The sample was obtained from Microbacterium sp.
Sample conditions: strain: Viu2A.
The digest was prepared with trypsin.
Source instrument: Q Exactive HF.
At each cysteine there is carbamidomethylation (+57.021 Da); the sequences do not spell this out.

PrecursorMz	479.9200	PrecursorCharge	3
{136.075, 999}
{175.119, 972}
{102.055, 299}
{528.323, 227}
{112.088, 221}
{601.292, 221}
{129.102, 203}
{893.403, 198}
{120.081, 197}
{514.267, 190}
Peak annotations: 102.06 is imm(E); 112.09 is imm(R-NH3); 136.08 is imm(Y); 175.12 is y_1; 514.27 is b_4; 528.32 is y_4-NH3; 601.29 is b_5; 893.40 is b_7
Match: DREISYELTRR
Conf.: strong, 90%
Modifications: none
Molecular formula: C60H100N20O21
Calculated monoisotopic mass: 1436.7372 Da
Precursor error: +0.7 ppm
Share of listed intensity explained: 89%
Cleavages seen: 4 of 10
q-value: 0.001
Residues the ladder does not order: D1-I4, Y6-E7, L8-R10